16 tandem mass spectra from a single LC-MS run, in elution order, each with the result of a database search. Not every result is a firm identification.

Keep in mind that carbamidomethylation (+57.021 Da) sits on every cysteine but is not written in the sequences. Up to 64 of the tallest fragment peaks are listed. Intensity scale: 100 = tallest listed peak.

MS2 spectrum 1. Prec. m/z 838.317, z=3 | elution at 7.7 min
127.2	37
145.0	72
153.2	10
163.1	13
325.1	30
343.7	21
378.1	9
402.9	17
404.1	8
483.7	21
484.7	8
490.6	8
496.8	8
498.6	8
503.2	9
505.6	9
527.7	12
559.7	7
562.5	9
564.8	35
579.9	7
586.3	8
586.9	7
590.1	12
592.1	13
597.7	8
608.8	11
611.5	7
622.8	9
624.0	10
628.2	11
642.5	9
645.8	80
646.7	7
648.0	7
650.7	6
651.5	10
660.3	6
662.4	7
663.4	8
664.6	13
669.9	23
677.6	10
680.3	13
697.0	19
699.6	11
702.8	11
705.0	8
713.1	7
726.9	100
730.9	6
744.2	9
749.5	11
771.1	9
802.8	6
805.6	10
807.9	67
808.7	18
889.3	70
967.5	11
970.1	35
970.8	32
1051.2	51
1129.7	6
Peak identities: none
Peptide call: unidentified

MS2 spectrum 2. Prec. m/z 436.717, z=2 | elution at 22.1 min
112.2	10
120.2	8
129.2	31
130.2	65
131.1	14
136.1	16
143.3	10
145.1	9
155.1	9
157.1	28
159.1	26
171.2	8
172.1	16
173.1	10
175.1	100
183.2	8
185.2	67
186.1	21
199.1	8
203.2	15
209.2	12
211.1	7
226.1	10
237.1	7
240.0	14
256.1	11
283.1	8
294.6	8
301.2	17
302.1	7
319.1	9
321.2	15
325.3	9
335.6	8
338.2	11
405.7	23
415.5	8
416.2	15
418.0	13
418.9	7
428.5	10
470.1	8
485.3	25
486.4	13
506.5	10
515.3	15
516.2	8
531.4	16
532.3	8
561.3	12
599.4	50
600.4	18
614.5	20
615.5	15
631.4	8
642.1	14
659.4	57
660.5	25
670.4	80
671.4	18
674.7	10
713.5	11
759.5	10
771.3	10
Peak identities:
- 338.2: y2+
- 485.3: y3+
- 599.4: y4+
- 670.4: y5+
- 335.6: y5++
- 771.3: y6+
- 203.2: b2+
- 321.2: y2-NH3+
- 185.2: b2-H2O+
- 256.1: b3-H2O+
- 175.1: y1+ or a2+
- 120.2: F immonium
- 136.1: Y immonium
- 600.4: y4+ iso1
- 671.4: y5+ iso1
Peptide call: TTANFYR
Confidence in the match: almost certain, 98%
Modified residues: none
Share of listed intensity explained: 39%

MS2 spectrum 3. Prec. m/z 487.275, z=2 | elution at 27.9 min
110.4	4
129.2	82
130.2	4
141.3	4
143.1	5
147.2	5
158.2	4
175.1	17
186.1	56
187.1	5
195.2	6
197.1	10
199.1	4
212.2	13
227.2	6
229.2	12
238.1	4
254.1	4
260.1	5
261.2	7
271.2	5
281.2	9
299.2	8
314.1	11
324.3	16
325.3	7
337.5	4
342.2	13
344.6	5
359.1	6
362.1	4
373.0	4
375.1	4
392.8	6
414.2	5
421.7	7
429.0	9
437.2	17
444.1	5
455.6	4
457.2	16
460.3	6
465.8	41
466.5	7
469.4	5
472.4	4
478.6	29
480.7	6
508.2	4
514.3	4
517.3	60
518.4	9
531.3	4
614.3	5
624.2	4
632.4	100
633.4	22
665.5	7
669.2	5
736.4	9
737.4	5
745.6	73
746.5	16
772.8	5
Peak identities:
- 147.2: y1+
- 375.1: y3+
- 632.4: y6+
- 271.2: b2+
- 342.2: b3+
- 429.0: b4+
- 614.3: y6-H2O+
- 254.1: b2-NH3+
- 324.3: b3-H2O+
- 129.2: a1+
- 314.1: a3+
- 478.6: precursor-H2O++
- 633.4: y6+ iso1
Peptide call: RNASVALDK
Confidence in the match: less likely, 25%
Alternatives: something unlisted - more likely than not, 75%

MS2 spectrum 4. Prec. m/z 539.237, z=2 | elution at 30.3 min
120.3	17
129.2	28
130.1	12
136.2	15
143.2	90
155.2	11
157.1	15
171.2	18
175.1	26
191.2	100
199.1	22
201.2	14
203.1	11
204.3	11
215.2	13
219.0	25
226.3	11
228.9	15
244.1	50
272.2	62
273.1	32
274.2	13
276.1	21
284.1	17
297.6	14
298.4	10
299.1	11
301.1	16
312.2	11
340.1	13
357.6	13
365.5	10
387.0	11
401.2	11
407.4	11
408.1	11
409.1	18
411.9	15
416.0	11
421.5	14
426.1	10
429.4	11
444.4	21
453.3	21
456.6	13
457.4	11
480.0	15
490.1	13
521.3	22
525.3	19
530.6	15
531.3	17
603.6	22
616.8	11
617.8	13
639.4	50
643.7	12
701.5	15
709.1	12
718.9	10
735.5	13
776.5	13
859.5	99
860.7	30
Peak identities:
- 175.1: y1+
- 409.1: y3+
- 639.4: y5+
- 859.5: y7+
- 219.0: b2+
- 276.1: b3+
- 157.1: y1-H2O+
- 201.2: b2-H2O+
- 191.2: a2+
- 136.2: Y immonium
Peptide call: SMGYTEAYR
Confidence in the match: about even, 50%
Alternatives: something unlisted - about even, 50%

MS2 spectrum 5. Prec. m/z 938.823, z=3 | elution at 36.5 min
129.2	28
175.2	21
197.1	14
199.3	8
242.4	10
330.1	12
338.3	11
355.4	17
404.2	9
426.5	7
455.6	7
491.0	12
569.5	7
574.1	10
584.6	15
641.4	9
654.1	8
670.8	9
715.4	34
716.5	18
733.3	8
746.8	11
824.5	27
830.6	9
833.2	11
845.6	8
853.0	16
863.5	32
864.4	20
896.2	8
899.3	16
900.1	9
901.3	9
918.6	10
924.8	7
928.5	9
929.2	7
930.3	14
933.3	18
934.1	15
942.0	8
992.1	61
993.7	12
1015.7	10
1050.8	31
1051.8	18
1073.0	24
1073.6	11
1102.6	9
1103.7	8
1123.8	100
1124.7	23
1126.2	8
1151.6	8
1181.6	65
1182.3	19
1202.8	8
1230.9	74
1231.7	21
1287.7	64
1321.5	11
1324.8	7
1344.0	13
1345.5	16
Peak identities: none
Peptide call: unknown

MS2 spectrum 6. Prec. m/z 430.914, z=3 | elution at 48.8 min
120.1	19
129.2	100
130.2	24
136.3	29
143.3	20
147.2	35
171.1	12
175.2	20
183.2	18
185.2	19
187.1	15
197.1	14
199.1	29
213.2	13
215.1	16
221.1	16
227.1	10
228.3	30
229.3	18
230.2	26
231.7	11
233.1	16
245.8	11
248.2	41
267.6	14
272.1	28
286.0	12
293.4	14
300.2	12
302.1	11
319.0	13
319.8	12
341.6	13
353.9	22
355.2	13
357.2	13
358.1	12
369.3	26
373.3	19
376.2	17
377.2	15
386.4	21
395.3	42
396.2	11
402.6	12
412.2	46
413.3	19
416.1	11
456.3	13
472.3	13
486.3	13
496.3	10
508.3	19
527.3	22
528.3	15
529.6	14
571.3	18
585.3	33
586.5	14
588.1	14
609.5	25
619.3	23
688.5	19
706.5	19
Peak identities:
- 147.2: y1+
- 248.2: y2+
- 395.3: y3+
- 508.3: y4+
- 609.5: y5+
- 706.5: y6+
- 353.9: y6++
- 228.3: b2+
- 357.2: b3+
- 585.3: b5+
- 293.4: b5++
- 129.2: y1-H2O+
- 120.1: F immonium
- 396.2: y3+ iso1
Peptide call: VKELDPTIFTK
Confidence in the match: highly likely, 95%
Modified residues: none
Share of listed intensity explained: 33%

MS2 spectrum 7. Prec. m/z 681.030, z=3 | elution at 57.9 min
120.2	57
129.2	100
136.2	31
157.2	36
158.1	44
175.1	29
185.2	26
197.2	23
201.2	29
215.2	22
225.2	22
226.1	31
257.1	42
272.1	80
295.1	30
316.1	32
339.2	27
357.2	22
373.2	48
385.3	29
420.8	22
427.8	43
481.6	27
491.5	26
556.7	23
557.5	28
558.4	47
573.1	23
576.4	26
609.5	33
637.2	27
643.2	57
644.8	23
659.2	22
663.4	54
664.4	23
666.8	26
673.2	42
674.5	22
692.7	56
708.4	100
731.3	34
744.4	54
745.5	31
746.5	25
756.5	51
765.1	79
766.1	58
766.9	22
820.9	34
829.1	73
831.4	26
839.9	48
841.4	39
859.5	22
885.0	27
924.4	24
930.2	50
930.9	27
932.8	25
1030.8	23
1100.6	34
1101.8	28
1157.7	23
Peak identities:
- 175.1: y1+
- 272.1: y2+
- 185.2: y3++
- 708.4: y15++
- 756.5: y16++
- 157.2: y1-H2O+
- 674.5: b15-H2O++
- 129.2: a1+
Peptide call: RCAAAPSNGPAVAAAPPLPPR
Confidence in the match: less likely, 15%
Alternatives: TVQANGSVQLGALEDRGVAR - less likely, 5%; something unlisted - more likely than not, 80%
Another sequence also explains some of the peaks.

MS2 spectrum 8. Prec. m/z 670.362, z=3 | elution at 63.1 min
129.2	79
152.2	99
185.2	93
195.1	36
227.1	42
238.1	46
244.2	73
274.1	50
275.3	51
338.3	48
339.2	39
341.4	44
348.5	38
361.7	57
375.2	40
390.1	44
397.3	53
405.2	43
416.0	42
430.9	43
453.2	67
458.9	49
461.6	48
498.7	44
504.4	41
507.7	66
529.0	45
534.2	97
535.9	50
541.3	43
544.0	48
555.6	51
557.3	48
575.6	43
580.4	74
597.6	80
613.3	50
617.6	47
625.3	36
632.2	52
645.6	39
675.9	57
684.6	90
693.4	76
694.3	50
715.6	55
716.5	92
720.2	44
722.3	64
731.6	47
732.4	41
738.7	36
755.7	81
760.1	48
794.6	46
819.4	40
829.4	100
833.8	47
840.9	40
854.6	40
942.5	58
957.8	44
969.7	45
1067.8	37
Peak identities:
- 275.3: y2+
- 390.1: y3+
- 716.5: y6+
- 829.4: y7+
- 942.5: y8+
- 715.6: y13++
- 195.1: b2+
- 580.4: b6+
- 693.4: b7+
- 794.6: b8+
- 534.2: b11++
- 238.1: a3+
Peptide call: GHAQSVITTGDLIVNLDQK
Confidence in the match: highly likely, 95%
Modified residues: none
Share of listed intensity explained: 22%

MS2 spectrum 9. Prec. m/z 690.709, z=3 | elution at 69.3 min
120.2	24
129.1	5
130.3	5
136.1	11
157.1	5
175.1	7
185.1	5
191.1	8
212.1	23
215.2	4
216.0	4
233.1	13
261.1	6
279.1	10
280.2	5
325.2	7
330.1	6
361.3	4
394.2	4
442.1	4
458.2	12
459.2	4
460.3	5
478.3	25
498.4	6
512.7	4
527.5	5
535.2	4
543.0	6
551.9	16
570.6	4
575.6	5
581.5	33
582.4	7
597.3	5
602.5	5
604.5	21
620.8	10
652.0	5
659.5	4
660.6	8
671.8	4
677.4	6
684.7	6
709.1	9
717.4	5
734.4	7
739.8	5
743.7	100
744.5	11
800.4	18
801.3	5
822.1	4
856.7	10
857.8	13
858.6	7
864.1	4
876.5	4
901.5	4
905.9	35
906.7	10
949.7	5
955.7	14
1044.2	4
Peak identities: none
Peptide call: unassigned

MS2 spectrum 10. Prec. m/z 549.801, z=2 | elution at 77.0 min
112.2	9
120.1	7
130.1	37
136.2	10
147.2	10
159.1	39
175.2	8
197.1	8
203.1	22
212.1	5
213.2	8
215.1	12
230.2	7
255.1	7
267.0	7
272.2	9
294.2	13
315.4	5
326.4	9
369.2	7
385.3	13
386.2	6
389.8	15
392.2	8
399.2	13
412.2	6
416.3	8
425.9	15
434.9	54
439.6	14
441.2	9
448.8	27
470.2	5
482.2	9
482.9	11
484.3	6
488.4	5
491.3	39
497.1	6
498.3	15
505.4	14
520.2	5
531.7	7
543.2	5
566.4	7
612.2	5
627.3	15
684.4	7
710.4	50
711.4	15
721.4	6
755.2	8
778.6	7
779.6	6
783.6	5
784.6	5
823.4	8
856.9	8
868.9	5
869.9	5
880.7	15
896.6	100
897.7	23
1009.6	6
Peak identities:
- 203.1: y2+
- 385.3: b3+
- 498.3: b4+
- 710.4: b6+
- 896.6: b7+
- 448.8: b7++
- 1009.6: b8+
- 505.4: b8++
- 159.1: W immonium
- 711.4: b6+ iso1
- 897.7: b7+ iso1
Peptide call: LDRLPDWLA
Confidence in the match: more likely than not, 70%
Alternatives: something unlisted - less likely, 30%

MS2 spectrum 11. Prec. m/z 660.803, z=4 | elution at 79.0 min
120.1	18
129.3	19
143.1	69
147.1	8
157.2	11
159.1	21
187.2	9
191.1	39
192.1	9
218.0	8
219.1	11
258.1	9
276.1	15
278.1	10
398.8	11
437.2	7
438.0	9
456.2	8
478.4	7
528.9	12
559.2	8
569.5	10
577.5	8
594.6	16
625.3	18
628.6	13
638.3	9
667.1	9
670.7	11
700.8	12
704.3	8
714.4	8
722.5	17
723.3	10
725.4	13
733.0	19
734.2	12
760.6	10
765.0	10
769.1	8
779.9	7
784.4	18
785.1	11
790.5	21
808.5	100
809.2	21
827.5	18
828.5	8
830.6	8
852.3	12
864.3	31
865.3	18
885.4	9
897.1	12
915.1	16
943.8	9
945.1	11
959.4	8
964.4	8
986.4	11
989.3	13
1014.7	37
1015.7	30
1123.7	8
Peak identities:
- 147.1: y1+
- 278.1: y2+
- 864.3: y7+
- 733.0: y12++
- 790.5: y13++
- 986.4: y16++
- 1014.7: y17++
- 722.5: y18+++
- 808.5: y21+++
- 219.1: b2+
- 569.5: b15+++
- 191.1: a2+
- 120.1: F immonium
- 159.1: W immonium
- 865.3: y7+ iso1
Peptide call: SMAADHGMLFDFERPAPATMWMK
Confidence in the match: almost certain, 98%
Modified residues: none
Share of listed intensity explained: 38%

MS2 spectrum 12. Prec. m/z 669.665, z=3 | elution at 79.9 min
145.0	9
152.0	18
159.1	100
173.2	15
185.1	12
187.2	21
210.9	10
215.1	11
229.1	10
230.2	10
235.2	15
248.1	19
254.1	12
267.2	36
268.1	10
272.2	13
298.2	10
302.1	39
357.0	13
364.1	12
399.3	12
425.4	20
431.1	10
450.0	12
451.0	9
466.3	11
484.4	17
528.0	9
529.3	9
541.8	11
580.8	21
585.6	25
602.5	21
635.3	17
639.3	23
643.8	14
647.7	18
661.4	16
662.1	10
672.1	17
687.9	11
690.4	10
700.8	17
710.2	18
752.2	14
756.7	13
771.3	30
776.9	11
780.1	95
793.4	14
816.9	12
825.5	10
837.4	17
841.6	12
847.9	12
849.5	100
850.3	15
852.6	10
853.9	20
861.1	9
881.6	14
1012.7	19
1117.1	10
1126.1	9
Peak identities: none
Peptide call: unidentified

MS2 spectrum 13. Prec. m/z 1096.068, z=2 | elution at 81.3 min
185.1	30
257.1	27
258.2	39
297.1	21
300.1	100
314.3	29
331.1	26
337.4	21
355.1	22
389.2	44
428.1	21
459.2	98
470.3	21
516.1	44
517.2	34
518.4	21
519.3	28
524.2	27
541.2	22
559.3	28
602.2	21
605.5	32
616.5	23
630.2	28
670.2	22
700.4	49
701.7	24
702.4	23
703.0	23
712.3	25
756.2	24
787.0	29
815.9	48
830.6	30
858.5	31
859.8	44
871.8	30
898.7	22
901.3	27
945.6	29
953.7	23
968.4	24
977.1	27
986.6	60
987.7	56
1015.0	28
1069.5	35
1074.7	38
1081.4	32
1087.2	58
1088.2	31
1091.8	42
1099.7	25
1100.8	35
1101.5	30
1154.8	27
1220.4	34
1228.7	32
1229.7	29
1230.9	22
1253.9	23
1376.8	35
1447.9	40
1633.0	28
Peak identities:
- 459.2: y4+
- 700.4: y6+
- 858.5: y8+
- 986.6: y9+
- 1099.7: y10+
- 1228.7: y11+
- 300.1: b3+
- 559.3: b5+
- 630.2: b6+
- 257.1: y2-H2O+
- 258.2: y2-NH3+
- 541.2: b5-H2O+
- 945.6: b9-NH3+
- 602.2: a6+
- 1229.7: y11+ iso1
Peptide call: LDAMQANAFEIQSAQIALQK selected as M+1
Confidence in the match: highly likely, 90%
Modified residues: none
Share of listed intensity explained: 29%

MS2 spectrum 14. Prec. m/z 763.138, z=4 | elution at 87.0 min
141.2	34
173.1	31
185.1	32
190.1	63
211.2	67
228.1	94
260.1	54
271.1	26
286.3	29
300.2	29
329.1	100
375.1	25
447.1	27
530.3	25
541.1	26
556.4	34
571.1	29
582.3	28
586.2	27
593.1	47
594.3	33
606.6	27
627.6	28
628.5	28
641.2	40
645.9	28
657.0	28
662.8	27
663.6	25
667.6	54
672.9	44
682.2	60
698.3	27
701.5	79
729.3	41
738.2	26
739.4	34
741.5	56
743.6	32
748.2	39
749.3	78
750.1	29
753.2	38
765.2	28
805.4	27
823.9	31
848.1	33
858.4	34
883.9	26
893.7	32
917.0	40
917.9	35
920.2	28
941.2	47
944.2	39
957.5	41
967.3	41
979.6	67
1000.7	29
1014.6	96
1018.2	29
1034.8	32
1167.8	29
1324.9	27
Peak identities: none
Peptide call: not identified

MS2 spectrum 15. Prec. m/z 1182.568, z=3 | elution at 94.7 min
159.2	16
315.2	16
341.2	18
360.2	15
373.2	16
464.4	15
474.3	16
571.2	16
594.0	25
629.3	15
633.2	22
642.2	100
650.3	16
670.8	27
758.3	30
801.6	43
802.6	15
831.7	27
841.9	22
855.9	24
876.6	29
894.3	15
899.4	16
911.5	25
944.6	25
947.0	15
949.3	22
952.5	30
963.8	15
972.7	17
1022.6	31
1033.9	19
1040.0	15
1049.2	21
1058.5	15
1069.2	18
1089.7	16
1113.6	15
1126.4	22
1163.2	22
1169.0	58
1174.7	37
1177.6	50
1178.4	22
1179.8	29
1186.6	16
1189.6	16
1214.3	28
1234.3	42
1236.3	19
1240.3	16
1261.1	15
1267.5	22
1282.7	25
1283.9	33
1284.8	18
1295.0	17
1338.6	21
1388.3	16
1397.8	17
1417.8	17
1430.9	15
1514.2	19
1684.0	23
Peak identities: none
Peptide call: no confident match

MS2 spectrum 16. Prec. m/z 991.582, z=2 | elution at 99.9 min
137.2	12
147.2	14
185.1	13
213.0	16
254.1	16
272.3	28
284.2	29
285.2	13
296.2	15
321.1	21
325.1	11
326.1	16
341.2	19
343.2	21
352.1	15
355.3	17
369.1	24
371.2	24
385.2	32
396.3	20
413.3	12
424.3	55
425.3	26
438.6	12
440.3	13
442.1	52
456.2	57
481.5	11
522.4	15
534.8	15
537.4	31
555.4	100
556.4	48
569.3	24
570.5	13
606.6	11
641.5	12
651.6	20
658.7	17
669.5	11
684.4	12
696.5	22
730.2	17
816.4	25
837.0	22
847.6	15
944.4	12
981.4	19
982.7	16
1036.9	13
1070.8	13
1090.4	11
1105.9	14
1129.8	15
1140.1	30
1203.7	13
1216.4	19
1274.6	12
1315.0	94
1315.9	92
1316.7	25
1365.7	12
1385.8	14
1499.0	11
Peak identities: none
Peptide call: not identified

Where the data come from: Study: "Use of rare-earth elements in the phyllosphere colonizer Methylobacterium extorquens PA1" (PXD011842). Biological source: Methylorubrum extorquens PA1. The proteins underwent trypsin digestion. Tandem mass spectra were obtained on Orbitrap Fusion by means of HCD fragmentation. Fragment m/z values are accurate only to about 0.5.